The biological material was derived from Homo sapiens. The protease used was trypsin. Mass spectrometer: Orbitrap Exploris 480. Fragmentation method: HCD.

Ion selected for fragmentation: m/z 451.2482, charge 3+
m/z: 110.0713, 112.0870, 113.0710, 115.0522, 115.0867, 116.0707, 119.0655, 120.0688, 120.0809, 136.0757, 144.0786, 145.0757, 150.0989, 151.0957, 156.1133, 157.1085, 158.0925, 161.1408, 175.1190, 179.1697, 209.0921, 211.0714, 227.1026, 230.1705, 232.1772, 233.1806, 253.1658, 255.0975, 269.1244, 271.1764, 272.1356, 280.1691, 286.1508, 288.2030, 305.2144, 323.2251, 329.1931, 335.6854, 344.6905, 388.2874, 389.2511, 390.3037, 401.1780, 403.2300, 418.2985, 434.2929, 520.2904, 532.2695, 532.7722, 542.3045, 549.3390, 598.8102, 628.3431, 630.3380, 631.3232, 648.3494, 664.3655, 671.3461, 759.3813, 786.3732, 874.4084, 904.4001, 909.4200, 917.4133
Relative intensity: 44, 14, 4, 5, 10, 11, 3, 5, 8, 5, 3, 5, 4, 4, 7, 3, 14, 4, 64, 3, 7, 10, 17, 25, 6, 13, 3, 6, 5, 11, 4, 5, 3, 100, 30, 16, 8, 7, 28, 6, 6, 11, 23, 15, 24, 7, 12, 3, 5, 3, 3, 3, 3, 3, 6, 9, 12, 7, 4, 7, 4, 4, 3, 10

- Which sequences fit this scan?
  [TMTpro]-LMDERDLR, probability 0.99

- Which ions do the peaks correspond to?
  Imm-R-NH3 = 112.0870; y(1)-H2O = 157.1085; y(1)-NH3 = 158.0925; y(1) = 175.1190; y(2)-NH3 = 271.1764; internal RD = 272.1356; y(4) 2+ = 280.1691; internal ER = 286.1508; y(2) = 288.2030; intact tag = 305.2144; y(5)-H2O 2+ = 335.6854; y(5) 2+ = 344.6905; a(1) = 390.3037; internal DER = 401.1780; y(3) = 403.2300; b(1) = 418.2985; b(6) 2+ = 532.7722; y(4)-NH3 = 542.3045; b(2) = 549.3390; b(3) = 664.3655; y(5)-NH3 = 671.3461; y(6)-NH3 = 786.3732; y(7)-NH3 = 917.4133